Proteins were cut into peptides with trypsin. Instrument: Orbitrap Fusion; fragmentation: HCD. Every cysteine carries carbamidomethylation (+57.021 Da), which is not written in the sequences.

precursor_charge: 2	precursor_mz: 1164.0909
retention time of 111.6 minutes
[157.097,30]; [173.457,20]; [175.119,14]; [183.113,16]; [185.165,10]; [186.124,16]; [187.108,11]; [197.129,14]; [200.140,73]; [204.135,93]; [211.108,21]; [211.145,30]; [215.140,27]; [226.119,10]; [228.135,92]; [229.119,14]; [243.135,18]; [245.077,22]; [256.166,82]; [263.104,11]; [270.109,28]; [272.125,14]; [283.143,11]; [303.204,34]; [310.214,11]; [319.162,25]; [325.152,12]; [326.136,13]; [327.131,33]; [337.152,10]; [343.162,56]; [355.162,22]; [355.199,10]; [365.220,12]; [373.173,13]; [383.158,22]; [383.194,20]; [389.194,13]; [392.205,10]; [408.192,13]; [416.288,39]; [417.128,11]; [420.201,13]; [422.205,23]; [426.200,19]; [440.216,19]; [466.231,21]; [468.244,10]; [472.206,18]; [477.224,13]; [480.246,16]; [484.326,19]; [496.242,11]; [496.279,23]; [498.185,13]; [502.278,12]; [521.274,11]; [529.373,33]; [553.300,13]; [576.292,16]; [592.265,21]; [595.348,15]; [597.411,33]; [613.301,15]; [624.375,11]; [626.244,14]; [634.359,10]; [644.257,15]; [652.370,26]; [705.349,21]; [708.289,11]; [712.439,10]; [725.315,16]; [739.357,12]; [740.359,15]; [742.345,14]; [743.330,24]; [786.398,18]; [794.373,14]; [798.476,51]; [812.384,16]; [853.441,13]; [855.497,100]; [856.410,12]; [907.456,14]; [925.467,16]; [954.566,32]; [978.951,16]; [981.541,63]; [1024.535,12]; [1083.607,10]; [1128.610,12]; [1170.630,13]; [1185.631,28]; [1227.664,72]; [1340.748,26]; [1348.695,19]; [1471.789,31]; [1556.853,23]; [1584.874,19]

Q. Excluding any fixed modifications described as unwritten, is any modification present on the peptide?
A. Yes, modified as follows: deamidation on N5.

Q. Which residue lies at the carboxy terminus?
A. K = lysine.

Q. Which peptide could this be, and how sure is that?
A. NLDEN(deam)GVIMIGSEVGPGDILVGK
P(correct): 98%

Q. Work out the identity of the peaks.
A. 157.097 = int. GV | 186.124 = y2-H2O+ | 187.108 = y2-NH3+ | 200.140 = a2+ | 204.135 = y2+ | 211.108 = b2-NH3+ | 228.135 = b2+ | 229.119 = int. LD | 245.077 = int. DE | 270.109 = int. PGD | 272.125 = int. N(deam)GV | 303.204 = y3+ | 325.152 = b3-H2O+ | 326.136 = b3-NH3+ | 327.131 = int. GPGD | 343.162 = b3+ | 373.173 = int. GSEV | 383.194 = int. EVGP | 416.288 = y4+ | 417.128 = int. DEN(deam)G | 472.206 = b4+ | 496.279 = int. PGDIL | 529.373 = y5+ | 595.348 = int. PGDILV | 626.244 = b6-H2O+ | 644.257 = b6+ | 725.315 = b7-H2O+ | 743.330 = b7+ | 798.476 = y8+ | 855.497 = y9+ | 856.410 = b8+ | 954.566 = y10+ | 1083.607 = y11+ | 1227.664 = y13+ | 1340.748 = y14+ | 1471.789 = y15+ | 1584.874 = y16+